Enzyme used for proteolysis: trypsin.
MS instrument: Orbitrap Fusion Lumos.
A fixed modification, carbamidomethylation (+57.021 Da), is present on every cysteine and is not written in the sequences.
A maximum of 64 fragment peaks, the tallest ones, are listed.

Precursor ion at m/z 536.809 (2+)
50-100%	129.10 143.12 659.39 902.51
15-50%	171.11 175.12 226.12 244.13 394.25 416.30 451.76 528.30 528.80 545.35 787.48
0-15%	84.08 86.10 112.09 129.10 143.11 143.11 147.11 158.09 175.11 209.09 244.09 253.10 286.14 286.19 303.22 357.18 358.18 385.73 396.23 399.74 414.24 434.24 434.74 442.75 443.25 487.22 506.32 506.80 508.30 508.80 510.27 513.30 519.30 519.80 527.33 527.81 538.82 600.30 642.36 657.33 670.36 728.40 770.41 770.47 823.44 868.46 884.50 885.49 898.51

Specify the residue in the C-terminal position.
Arginine, written R.

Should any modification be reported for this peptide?
None.

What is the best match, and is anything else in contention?
GIDKNEIKR (near certain)

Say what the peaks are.
84.08 K-NH3 immonium | 86.10 L/I immonium | 112.09 R-NH3 immonium | 143.12 a2 | 158.09 y1-NH3 | 171.11 b2 | 175.12 y1 | 244.09 NE internal | 244.13 DK internal | 286.14 b3 | 286.19 y2-NH3 | 303.22 y2 | 357.18 NEI internal | 358.18 DKN internal | 385.73 y6-NH3^2 | 394.25 y6^2 | 396.23 b4-H2O | 414.24 b4 | 416.30 y3 | 442.75 y7-H2O^2 | 443.25 y7-NH3^2 | 451.76 y7^2 | 487.22 DKNE internal | 508.30 y8^2 | 510.27 b5-H2O | 527.33 y4-H2O | 527.81 p-H2O^2 | 528.30 p-NH3^2 | 528.80 p-NH3^2 isotope | 545.35 y4 | 642.36 y5-NH3 | 657.33 b6 | 659.39 y5 | 770.41 b7 | 787.48 y6 | 884.50 y7-H2O | 885.49 y7-NH3 | 898.51 b8 | 902.51 y7

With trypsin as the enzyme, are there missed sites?
missed=2; after K4 and K8.